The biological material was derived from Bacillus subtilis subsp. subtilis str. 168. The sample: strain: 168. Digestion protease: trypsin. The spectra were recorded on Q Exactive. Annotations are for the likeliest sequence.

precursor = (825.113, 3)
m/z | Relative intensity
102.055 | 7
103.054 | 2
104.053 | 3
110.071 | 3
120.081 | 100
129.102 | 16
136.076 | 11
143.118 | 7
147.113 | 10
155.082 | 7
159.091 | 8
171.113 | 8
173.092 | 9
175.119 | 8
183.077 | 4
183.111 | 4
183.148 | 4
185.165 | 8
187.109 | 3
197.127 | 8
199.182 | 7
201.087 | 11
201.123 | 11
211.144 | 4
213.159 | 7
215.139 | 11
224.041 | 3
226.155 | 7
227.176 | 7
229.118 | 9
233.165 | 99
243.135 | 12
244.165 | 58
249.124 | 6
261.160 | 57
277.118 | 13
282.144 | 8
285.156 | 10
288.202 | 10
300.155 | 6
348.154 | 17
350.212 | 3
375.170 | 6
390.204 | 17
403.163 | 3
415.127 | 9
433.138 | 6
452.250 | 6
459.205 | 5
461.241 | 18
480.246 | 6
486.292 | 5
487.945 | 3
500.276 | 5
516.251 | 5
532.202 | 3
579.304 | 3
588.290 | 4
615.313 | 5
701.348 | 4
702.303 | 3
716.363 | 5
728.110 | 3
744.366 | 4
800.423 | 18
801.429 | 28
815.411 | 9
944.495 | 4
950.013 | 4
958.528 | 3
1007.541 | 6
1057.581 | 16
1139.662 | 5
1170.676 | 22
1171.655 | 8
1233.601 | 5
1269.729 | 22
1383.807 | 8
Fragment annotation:
| m/z | ion |
|---|---|
| 147.113 | y1 |
| 244.165 | y2 |
| 187.109 | y3^2+ |
| 486.292 | y4 |
| 944.495 | y8 |
| 1057.581 | y9 |
| 1170.676 | y10 |
| 1269.729 | y11 |
| 261.160 | b2 |
| 390.204 | b3 |
| 461.241 | b4 |
| 129.102 | y1-18 |
| 226.155 | y2-18 |
| 233.165 | a2 |
| 143.118 | int AV-28 |
| 171.113 | int AV |
| 173.092 | int EA-28 |
| 183.077 | int EA-18 |
| 185.165 | int VI-28 |
| 199.182 | int IL-28 |
| 201.087 | int EA |
| 201.123 | int VE-28 |
| 213.159 | int VI |
| 215.139 | int LE-28 |
| 227.176 | int IL |
| 229.118 | int VE |
| 243.135 | int LE |
| 249.124 | int FE-28 |
| 277.118 | int FE |
| 282.144 | int EAV-18 |
| 300.155 | int EAV |
| 348.154 | int FEA |
| 403.163 | int GMDV |
| 433.138 | int EGMD |
| 459.205 | int TDLE |
| 102.055 | imm(E) |
| 104.053 | imm(M) |
| 120.081 | imm(F) |
Best hit: LFEAVEGMDVIVILNKTDLEPK
Match confidence: very strong
Chemical formula: C112H185N25O35S | Theoretical neutral mass: 2472.3186 Da | Intensity explained: 72% | Bonds covered: 11 of 21 | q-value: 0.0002 | Species: Bacillus subtilis | Neutral mass: 2472.317 Da | Order not shown by the fragments: L1-F2, V5-I11, N15-D18